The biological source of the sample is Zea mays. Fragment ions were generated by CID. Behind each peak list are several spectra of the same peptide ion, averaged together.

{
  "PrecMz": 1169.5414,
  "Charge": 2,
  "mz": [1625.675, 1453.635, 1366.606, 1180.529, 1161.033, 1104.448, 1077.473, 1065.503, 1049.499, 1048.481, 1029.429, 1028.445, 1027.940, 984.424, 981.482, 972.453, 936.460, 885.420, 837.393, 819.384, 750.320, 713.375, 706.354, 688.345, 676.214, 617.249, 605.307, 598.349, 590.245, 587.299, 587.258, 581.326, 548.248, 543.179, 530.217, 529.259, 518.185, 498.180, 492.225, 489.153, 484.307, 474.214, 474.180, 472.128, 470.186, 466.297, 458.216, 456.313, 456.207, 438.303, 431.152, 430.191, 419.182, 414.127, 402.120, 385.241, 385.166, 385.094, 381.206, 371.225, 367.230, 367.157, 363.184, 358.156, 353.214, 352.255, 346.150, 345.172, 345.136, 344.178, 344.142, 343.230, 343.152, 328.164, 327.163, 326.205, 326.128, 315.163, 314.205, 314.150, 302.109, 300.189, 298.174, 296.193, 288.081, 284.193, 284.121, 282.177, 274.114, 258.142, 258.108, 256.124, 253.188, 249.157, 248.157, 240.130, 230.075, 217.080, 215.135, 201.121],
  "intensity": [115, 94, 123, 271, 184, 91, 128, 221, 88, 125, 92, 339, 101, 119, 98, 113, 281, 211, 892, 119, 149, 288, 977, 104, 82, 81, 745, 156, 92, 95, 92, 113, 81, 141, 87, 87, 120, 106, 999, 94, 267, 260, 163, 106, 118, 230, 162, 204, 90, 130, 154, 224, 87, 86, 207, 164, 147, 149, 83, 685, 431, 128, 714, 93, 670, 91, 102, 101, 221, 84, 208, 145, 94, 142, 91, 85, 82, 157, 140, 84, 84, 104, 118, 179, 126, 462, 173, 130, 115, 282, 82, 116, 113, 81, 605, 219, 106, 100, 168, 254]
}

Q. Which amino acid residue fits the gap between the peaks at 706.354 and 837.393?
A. The peaks are 131.039 apart, matching methionine (M) with residue mass 131.040.

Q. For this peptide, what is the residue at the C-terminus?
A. Lysine, K.

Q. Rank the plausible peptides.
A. LAVSLNDGDSWDEVMTLEDTK - very high

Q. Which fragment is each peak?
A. 492.225 y4; 706.354 y6; 837.393 y7; 605.307 y5; 363.184 y3; 371.225 b4; 353.214 b4-H2O; 248.157 y2; 284.193 b3; 713.375 b7; 258.142 int(AVS); 936.460 y8; 1180.529 y10; 484.307 b5; 474.214 y4-H2O; 201.121 int(SL); 466.297 b5-H2O; 430.191 int(SLND); 1065.503 y9; 240.130 int(AVS-H2O); 885.420 b9; 344.142 int(DEV); 402.120 int(NDGD); 456.313 a5; 215.135 int(TL); 315.163 int(SLN); 598.349 b6; 431.152 int(WDE); 343.230 a4; 282.177 int(VSL-H2O); 1077.473 y19++; 288.081 int(DGD); 1048.481 y9-NH3; 1366.606 y11; 518.185 int(SWDE); 819.384 y7-H2O; 984.424 y17++; 274.114 int(SW); 1625.675 y14; 581.326 b6-NH3; 972.453 b10; 230.075 int(ND); 688.345 y6-H2O; 300.189 int(VSL); 345.172 y3-H2O; 1027.940 y18++; 217.080 int(DT); 587.299 y5-H2O; 343.152 int(LND); 1453.635 y12; 358.156 int(LED); 1049.499 y9-NH3 isotope; 530.217 int(WDEV); 344.178 int(TLE); 302.109 int(WD); 326.128 int(DEV-H2O); 249.157 y2 isotope

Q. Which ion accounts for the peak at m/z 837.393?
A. The peak at m/z 837.393 is assigned to y7, which represents the last 7 residues (MTLEDTK), charge 1+.

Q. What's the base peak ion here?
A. mz=492.225; ion=y4; description=the last 4 residues (EDTK), charge 1+